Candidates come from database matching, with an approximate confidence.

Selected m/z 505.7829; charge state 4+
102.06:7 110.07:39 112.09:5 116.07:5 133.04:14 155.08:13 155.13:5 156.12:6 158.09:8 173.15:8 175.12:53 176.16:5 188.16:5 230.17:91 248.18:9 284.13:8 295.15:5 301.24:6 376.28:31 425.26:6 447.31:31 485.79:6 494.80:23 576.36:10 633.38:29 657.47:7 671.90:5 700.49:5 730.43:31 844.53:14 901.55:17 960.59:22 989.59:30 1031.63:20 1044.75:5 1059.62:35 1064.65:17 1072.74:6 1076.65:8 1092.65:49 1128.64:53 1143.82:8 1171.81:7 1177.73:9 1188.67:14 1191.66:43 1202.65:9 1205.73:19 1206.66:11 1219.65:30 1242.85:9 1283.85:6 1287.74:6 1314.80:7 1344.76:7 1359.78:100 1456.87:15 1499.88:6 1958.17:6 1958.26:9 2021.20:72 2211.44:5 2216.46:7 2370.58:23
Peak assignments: 102.06 (imm E) | 133.04 (imm C(cam)) | 230.17 (intact tag) | 284.13 (internal-PGE) | 376.28 (y1) | 447.31 (y2) | 485.79 (b6-H2O++) | 494.80 (b6++) | 576.36 (y3) | 633.38 (y4) | 730.43 (y5) | 844.53 (b4) | 901.55 (b5) | 1031.63 (a7) | 1059.62 (b7) | 1191.66 (a8) | 1219.65 (b8)
Best match: (+229.16)-K(+229.16)GAEGSAC(+57.02)APGEAK(+229.16) (99%)
PTMs: a TMT 6/10/11-plex tag on the N-terminus, a TMT 6/10/11-plex tag on K1, carbamidomethylation on C8 and a TMT 6/10/11-plex tag on K14
Precursor mass error: -0.1 ppm
Share of listed intensity explained: 37%
Protein's organism: Homo sapiens
Neutral mass: 2019.102 Da
Order taken from the database: K1-E4

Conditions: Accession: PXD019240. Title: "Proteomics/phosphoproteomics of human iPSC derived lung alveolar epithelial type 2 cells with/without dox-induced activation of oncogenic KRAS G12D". The sample was obtained from Homo sapiens. Sample details: strain: iPSC line with NKX2-1 GFP and SFTPC tdTomato reporters; material: iPSC-derived alveolar epithelial type 2 cells; genotype: doxycycline-inducible KRAS G12D in AAVS1; extract: whole proteome; tmt mix: doxycycline vs vehicle. Protease used: trypsin. Source instrument: Q Exactive HF-X. Fragment peaks have been charge-reduced to 1+ wherever their charge could be determined.